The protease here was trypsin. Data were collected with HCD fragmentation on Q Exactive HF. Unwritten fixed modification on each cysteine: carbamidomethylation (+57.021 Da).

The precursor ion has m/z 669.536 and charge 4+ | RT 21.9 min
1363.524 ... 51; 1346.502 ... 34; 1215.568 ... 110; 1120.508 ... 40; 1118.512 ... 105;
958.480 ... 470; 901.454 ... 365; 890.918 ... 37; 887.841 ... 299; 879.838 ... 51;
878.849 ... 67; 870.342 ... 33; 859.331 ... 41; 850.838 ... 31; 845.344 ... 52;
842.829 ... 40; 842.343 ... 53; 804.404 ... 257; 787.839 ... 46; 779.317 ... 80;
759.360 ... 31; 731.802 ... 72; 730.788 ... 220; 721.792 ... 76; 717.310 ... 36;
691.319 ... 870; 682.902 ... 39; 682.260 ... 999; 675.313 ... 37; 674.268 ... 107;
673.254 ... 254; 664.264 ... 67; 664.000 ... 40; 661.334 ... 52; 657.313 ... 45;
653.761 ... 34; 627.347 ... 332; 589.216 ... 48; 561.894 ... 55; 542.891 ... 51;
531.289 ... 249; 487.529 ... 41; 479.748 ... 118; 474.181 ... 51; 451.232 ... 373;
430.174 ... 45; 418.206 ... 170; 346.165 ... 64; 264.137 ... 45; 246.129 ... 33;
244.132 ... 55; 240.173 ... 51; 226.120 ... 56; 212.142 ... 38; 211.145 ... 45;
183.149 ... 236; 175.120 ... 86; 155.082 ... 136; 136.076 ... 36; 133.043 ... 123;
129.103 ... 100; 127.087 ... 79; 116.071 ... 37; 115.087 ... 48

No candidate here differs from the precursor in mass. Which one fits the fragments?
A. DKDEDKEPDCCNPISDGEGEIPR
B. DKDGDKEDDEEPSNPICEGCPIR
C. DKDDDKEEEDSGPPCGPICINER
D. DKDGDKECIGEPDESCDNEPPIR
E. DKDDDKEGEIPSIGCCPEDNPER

Pick C, DKDDDKEEEDSGPPCGPICINER. Matches (b and y ions) = 2 for A, 5 for B, 24 for C, 3 for D and 5 for E.

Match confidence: near certain
Identified fragments: 127.09 is internal GP-CO | 133.04 is C(cam) immonium | 155.08 is internal GP | 175.12 is y1 | 183.15 is internal PI-CO | 211.15 is internal PI | 226.12 is b2-H2O | 244.13 is b2 | 346.17 is y5++ | 418.21 is y3 | 451.23 is y7++ | 474.18 is b4 | 479.75 is y8++ | 487.53 is b13+++ | 531.29 is y4 | 589.22 is b5 | 653.76 is b11++ | 673.25 is b12-H2O++ | 682.26 is b12++ | 691.32 is y5 | 717.31 is b6 | 721.79 is b13-H2O++ | 730.79 is b13++ | 779.32 is b14++ | 804.40 is y6 | 859.33 is b15++ | 878.85 is b16-H2O++ | 887.84 is b16++ | 901.45 is y7 | 958.48 is y8 | 1118.51 is y9 | 1215.57 is y10 | 1346.50 is b12-NH3 | 1363.52 is b12